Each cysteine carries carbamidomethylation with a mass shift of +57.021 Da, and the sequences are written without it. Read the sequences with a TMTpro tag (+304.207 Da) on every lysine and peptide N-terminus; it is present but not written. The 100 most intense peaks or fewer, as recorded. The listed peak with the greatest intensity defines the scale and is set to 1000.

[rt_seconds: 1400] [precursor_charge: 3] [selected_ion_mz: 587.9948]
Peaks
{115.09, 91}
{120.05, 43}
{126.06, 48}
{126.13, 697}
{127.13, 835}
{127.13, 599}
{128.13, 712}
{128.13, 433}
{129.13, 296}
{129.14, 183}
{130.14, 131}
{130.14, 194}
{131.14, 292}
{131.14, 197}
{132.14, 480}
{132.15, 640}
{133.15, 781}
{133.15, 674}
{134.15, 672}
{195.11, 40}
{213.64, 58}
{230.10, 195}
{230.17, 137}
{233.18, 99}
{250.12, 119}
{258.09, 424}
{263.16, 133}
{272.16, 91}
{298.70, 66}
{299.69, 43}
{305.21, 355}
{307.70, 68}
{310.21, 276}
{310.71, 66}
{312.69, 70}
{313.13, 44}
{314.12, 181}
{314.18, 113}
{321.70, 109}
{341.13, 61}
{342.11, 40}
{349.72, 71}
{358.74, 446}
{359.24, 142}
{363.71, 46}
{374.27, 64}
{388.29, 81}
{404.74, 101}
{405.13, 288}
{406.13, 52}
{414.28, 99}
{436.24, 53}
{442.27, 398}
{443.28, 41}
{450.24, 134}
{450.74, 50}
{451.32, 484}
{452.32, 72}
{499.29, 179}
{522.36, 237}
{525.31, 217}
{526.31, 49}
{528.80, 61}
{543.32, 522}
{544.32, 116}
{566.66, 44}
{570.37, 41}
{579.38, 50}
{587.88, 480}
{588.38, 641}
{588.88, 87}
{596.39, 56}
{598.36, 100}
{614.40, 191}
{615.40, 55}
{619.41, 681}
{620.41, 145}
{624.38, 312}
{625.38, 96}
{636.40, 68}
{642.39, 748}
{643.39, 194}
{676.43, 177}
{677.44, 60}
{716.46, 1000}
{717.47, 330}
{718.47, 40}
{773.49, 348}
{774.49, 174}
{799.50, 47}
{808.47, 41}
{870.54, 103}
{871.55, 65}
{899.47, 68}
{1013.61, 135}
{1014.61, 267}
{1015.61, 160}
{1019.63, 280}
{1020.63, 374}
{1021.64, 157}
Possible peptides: {"HTVPCM[Oxidation]PPAK": "99%"}
Molecular formula: C65[13C]14H130N16[15N]4O20S2; Precursor mass error: +3.6 ppm; Intensity explained: 75%; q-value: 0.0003; Precursor neutral mass: 1760.963 Da; Residues the ladder does not order: P4-C5
Peak assignments:
451.32: y1
522.36: y2
619.41: y3
310.21: y3²⁺
716.46: y4
358.74: y4²⁺
442.27: b1
543.32: b2
272.16: b2²⁺
642.39: b3
321.70: b3²⁺
899.47: b5
450.24: b5²⁺
799.50: y5-CH4SO
525.31: b2-H2O
263.16: b2-H2O²⁺
624.38: b3-H2O
312.69: b3-H2O²⁺
414.28: a1
614.40: a3
566.66: p-CH4SO³⁺
195.11: int(PP)
230.10: int(PC-CO)
258.09: int(PC)
405.13: int(PCM[Oxidation])
305.21: tag ion
126.13: reporter ion
127.13: reporter ion
127.13: reporter ion
128.13: reporter ion
128.13: reporter ion
129.13: reporter ion
129.14: reporter ion
130.14: reporter ion
130.14: reporter ion
131.14: reporter ion
131.14: reporter ion
132.14: reporter ion
132.15: reporter ion
133.15: reporter ion
133.15: reporter ion
134.15: reporter ion
310.71: y3²⁺ isotope
359.24: y4²⁺ isotope
406.13: int(PCM[Oxidation]) isotope
443.28: b1 isotope
450.74: b5²⁺ isotope
452.32: y1 isotope
526.31: b2-H2O isotope
544.32: b2 isotope
615.40: a3 isotope
620.41: y3 isotope
625.38: b3-H2O isotope
643.39: b3 isotope
717.47: y4 isotope
718.47: y4 2nd isotope

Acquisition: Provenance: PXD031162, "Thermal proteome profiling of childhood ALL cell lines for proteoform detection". The sample is from Homo sapiens. Sample conditions: material: cells; health: childhood B cell precursor acute lymphoblastic leukemia; extract: soluble protein after heat treatment; fraction: 57. Proteins were proteolysed with trypsin. Acquired on Q Exactive HF with HCD.